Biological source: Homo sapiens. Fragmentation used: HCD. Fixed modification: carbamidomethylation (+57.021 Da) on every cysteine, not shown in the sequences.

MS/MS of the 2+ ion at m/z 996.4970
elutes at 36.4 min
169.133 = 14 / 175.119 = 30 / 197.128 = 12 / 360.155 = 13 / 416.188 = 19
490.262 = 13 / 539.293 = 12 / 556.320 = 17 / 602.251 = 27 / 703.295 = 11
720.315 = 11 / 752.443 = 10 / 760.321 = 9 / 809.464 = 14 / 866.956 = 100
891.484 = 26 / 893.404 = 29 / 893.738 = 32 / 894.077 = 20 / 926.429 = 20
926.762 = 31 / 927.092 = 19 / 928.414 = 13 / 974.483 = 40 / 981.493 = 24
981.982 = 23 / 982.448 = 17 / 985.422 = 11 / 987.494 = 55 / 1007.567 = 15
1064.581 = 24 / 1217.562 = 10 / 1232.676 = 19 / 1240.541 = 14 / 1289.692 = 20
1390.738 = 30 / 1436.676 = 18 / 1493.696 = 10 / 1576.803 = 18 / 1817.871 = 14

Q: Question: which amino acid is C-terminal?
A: Arginine, symbol R.

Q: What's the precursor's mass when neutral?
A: 1990.979 Da = 2 × (m/z − 1.00728).

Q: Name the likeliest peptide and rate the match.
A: SGDRGETGPAGPTGPVGPVGAR - firm

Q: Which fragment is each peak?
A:
| m/z | ion |
|---|---|
| 175.119 | y1 |
| 556.320 | y6 |
| 752.443 | y8 |
| 809.464 | y9 |
| 1007.567 | y11 |
| 1064.581 | y12 |
| 1232.676 | y14 |
| 1289.692 | y15 |
| 1390.738 | y16 |
| 1576.803 | y18 |
| 866.956 | y19++ |
| 416.188 | b4 |
| 602.251 | b6 |
| 703.295 | b7 |
| 760.321 | b8 |
| 928.414 | b10 |
| 985.422 | b11 |
| 1240.541 | b14 |
| 1436.676 | b16 |
| 1493.696 | b17 |
| 1817.871 | b21 |
| 539.293 | y6-NH3 |
| 987.494 | precursor-H2O++ |
| 169.133 | internal PV-CO |
| 197.128 | internal PV |

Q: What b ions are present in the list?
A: b4, b6, b7, b8, b10, b11, b14, b16, b17 and b21.

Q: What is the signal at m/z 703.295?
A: The signal at m/z 703.295 corresponds to b7, namely the first 7 residues (SGDRGET), charge 1+.

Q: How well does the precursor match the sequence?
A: A theoretical m/z of 996.4983 puts the error at -1.3 ppm.

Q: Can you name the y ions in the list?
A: y1, y6, y8, y9, y11, y12, y14, y15, y16, y18 and y19.